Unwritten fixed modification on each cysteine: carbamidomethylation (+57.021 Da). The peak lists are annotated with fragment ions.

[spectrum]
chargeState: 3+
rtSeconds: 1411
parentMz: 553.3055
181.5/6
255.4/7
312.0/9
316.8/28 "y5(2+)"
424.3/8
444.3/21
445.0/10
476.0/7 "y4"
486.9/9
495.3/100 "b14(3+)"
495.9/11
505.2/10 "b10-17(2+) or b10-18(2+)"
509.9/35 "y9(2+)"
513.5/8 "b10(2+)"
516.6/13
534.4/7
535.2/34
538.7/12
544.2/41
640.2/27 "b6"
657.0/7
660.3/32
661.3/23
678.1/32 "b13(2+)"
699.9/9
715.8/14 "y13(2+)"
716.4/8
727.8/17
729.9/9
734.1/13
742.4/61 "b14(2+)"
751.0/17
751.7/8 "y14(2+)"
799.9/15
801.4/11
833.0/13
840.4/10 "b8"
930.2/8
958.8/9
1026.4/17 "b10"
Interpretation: RAAVLESIADRTAER
Conf.: firm
Not ruled out: nothing close
Modified residues: none | Precursor mass error: +2.4 ppm | Cleavages seen: 8 of 14 | From protein: RNA-binding protein KhpB (khpB, A0A2T5IIM1) | Taxon: Trichococcus patagoniensis | Neutral mass: 1656.895 Da

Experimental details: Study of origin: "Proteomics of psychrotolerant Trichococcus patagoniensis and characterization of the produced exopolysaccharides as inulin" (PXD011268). Organism: Trichococcus patagoniensis. Sample conditions: strain: DSM 18806T; material: cells; treatment: growth at 30 °C; extract: French press lysate, in-gel tryptic digest; fraction: gel slice b. The sample was digested using trypsin. The mass spectrometer used was LTQ Orbitrap, with CID as the fragmentation method. Fragment tolerance: 0.5 m/z.